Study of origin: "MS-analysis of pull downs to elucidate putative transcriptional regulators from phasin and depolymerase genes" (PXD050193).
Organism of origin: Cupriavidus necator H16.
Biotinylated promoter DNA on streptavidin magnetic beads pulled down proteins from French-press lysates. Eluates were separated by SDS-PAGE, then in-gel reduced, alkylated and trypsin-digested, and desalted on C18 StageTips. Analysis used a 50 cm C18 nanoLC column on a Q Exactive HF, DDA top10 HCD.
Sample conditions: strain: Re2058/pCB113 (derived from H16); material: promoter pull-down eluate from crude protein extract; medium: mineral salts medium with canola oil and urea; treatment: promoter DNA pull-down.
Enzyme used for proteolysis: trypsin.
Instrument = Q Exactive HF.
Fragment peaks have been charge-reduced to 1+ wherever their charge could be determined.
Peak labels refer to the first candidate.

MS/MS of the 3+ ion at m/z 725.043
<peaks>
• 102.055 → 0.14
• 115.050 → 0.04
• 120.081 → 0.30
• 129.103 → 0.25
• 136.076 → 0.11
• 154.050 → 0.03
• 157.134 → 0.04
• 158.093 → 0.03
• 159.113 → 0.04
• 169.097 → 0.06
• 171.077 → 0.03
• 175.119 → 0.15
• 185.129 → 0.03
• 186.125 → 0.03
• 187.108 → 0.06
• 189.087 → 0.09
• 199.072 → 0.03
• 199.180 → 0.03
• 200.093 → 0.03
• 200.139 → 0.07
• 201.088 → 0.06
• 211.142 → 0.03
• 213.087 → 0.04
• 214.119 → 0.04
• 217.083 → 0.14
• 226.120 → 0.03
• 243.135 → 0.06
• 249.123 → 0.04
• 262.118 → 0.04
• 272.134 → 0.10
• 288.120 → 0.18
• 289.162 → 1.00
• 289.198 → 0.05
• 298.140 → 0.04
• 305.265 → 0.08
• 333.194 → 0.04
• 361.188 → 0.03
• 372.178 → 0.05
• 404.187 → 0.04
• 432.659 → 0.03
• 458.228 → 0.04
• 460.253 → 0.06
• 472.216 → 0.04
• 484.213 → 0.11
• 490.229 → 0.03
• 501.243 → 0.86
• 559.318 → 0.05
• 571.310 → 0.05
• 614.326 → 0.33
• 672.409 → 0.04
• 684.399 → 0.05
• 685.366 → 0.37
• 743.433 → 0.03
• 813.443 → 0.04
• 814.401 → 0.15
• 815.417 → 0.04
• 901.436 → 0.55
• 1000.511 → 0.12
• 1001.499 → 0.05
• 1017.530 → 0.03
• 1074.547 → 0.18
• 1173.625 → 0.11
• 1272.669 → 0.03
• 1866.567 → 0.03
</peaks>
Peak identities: 289.162 -> y2 | 501.243 -> y4 | 901.436 -> y8 | 685.366 -> y6 | 614.326 -> y5 | 120.081 -> imm. F | 1074.547 -> b10 | 288.120 -> SEA internal | 175.119 -> y1 | 814.401 -> y7 | 217.083 -> SE internal | 102.055 -> imm. E | 1000.511 -> y9 | 484.213 -> y4-NH3 | 1173.625 -> b11 | 272.134 -> y2-NH3 | 189.087 -> SE-CO internal | 200.139 -> b2 | 187.108 -> VS internal | 201.088 -> EA internal | 243.135 -> EL internal | 169.097 -> VS-H2O internal | 571.310 -> b5 | 372.178 -> EEL internal | 684.399 -> b6 | 159.113 -> VS-CO internal | 157.134 -> AL-CO internal | 813.443 -> b7 | 458.228 -> b4 | 404.187 -> y3 | 213.087 -> PD internal | 115.050 -> GG internal | 262.118 -> FGG internal | 214.119 -> GGV internal | 361.188 -> FGGV internal | 158.093 -> y1-NH3 | 185.129 -> AL internal | 1272.669 -> b12 | 1017.530 -> b9 | 199.072 -> SE-H2O internal | 211.142 -> LP internal
Top hit: AKEELIEFGGVVSEALPDNR (almost certain, 99%)
Mods: none | Explained intensity: 83% | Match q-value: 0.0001 | Protein's organism: Cupriavidus necator | Order not fixed by the main ion series: A1-K2, F8-G9